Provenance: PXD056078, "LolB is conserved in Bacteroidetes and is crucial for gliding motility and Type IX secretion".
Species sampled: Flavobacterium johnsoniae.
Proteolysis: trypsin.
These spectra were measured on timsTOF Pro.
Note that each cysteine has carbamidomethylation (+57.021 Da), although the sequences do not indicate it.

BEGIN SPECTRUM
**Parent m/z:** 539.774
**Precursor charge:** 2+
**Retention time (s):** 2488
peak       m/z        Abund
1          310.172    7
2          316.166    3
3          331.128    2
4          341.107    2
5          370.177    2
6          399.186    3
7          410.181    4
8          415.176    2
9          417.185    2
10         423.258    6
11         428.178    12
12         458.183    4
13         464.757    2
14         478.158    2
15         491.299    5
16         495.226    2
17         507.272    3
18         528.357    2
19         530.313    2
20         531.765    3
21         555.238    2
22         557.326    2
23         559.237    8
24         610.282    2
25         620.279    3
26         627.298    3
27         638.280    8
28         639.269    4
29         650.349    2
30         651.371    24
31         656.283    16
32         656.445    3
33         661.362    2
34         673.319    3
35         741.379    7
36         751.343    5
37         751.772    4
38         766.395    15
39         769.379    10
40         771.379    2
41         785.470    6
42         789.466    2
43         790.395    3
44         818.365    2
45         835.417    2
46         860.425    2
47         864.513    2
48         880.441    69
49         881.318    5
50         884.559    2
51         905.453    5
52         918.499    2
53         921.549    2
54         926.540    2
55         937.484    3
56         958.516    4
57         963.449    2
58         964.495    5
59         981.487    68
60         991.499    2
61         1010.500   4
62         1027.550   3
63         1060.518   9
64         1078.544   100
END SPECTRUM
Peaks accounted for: 310.172 y2+ | 423.258 y3+ | 428.178 b4+ | 638.280 b6-H2O+ | 639.269 b6-NH3+ | 651.371 y5+ | 656.283 b6+ | 741.379 a7+ | 766.395 y6+ | 769.379 b7+ | 880.441 y7+ | 981.487 y8+ | 1078.544 parent+
Possible identities: {"PTNDIDLYK": "very strong, 99%"}
Calculated mass: 1077.5342 Da
Explained intensity: 69%
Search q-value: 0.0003
Termini: one end was not made by the enzyme